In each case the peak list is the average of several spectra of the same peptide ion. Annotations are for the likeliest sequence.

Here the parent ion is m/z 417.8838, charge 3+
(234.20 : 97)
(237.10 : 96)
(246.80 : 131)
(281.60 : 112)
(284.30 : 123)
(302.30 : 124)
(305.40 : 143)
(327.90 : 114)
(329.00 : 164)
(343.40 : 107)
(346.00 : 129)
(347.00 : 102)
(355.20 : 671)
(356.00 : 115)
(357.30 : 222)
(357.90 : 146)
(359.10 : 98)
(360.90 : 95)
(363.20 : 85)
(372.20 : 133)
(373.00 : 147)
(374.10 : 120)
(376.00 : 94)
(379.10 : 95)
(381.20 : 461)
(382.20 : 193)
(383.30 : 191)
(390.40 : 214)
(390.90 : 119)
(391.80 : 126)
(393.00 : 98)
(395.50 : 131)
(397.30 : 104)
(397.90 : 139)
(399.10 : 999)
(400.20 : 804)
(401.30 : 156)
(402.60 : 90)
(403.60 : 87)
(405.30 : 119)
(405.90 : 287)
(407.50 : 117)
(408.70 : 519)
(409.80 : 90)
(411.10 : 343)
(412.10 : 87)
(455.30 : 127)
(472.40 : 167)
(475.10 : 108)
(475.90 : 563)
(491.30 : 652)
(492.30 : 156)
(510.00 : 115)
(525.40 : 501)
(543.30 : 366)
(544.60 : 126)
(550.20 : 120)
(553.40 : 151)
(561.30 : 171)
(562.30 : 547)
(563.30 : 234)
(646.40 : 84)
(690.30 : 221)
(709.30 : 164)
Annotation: 355.20 is y(6)++, 491.30 is y(4), 475.90 is y(9)++, 562.30 is y(5), 525.40 is y(10)++, 381.20 is b(8)++, 543.30 is b(6), 563.30 is y(5) isotope, 690.30 is b(7), 472.40 is b(5), 709.30 is y(6), 492.30 is y(4) isotope, 553.40 is b(11)++, 305.40 is y(3), 302.30 is b(3), 390.90 is y(7)++, 510.00 is b(10)++, 234.20 is y(2)
Candidates, best first:
1) DSVVAAFAWASK (firm)
Formula: C58H86N14O17 | Monoisotopic mass: 1250.6295 Da | Intensity explained: 40% | Bond coverage: 9 of 11 | Taxon: Schizosaccharomyces pombe | Residues the ladder does not order: D1-S2, V4-A5

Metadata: Material from Schizosaccharomyces pombe was analysed. Fragmentation was done with CID. Fragment masses are of low resolution, good to about 0.5 m/z.